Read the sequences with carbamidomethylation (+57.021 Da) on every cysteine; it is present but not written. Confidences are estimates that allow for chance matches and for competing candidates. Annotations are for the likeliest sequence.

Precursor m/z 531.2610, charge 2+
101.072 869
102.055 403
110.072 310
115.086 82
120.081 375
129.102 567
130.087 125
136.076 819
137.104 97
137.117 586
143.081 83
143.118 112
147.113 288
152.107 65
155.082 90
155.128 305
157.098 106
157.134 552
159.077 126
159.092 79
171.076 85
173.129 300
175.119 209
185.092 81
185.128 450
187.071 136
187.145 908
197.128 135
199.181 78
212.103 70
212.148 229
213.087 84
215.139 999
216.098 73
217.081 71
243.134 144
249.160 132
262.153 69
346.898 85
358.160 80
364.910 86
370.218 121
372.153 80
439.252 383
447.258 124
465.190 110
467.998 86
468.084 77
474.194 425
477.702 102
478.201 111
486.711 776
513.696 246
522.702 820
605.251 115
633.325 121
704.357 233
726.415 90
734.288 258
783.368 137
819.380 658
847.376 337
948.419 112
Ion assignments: y1 at 185.128; y3 at 447.258; y5 at 633.325; y6 at 704.357; y7 at 819.380; y8 at 948.419; b2 at 243.134; b3 at 358.160; a2 at 215.139; immonium E at 102.055; immonium Y at 136.076
Assignment: LEDAADVYR[Label:13C(6)15N(4)] (confidence 0.85)
Monoisotopic mass: 1060.5065 Da; Mass error: +0.9 ppm; Bond coverage: 6 of 8; Protein: N-alpha-acetyltransferase 15, NatA auxiliary subunit (NAA15, Q9BXJ9); Location: 240-248

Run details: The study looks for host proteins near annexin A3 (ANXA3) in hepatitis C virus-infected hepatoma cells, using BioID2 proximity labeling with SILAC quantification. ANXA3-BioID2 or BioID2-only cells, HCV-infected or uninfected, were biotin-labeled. Sample details: organism: Homo sapiens; hepatitis C virus; strain: Huh7.5; material: cell lysate streptavidin pull-down; extract: biotinylated proteins, streptavidin enrichment, in-gel trypsin digest. The peptides come from proteins digested with trypsin. Spectra from Q Exactive, fragmentation method HCD.